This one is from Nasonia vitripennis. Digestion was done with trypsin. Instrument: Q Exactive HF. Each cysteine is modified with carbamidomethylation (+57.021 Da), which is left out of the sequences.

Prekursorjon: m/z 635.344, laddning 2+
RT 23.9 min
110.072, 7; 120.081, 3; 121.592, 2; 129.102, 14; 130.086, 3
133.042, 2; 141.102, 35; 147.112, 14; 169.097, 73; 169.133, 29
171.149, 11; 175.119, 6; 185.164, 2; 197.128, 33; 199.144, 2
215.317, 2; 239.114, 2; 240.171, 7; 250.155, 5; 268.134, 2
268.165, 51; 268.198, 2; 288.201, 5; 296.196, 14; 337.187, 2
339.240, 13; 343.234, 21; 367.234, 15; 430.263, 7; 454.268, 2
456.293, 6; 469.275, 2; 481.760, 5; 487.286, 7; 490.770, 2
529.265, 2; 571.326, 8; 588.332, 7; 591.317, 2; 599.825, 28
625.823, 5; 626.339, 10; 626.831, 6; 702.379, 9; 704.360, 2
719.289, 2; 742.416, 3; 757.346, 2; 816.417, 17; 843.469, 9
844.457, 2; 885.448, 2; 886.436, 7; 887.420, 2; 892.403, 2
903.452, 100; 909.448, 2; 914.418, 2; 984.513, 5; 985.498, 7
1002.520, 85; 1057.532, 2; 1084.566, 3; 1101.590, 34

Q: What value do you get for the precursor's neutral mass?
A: The calculation (m/z − 1.00728) × 2 returns 1268.673 Da.

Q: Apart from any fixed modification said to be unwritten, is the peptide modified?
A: No.

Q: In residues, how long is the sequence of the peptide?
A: Length: 13 residues.

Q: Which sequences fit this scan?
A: APVVSNNTGSPVK (confidence 99%)

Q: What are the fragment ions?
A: 129.102 -> y1-H2O; 130.086 -> y1-NH3; 141.102 -> a2; 147.112 -> y1; 169.097 -> b2; 169.133 -> int(PV-CO); 171.149 -> int(VV-CO); 197.128 -> int(PV); 199.144 -> int(VV); 240.171 -> a3; 250.155 -> b3-H2O; 268.165 -> b3; 296.196 -> int(PVV); 339.240 -> a4; 343.234 -> y3; 367.234 -> b4; 430.263 -> y4; 454.268 -> b5; 469.275 -> y5-H2O; 487.286 -> y5; 588.332 -> y6; 591.317 -> y12-NH3++; 599.825 -> y12++; 626.339 -> prec-H2O++; 626.831 -> prec-NH3++; 702.379 -> y7; 816.417 -> y8; 885.448 -> y9-H2O; 886.436 -> y9-NH3; 903.452 -> y9; 909.448 -> b10-H2O; 984.513 -> y10-H2O; 985.498 -> y10-NH3; 1002.520 -> y10; 1084.566 -> y11-NH3; 1101.590 -> y11

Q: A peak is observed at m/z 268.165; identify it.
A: That's b3 at m/z 268.165, in other words the first 3 residues (APV), charge 1+.

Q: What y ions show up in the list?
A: y1, y3, y4, y5, y6, y7, y8, y9, y10, y11 and y12.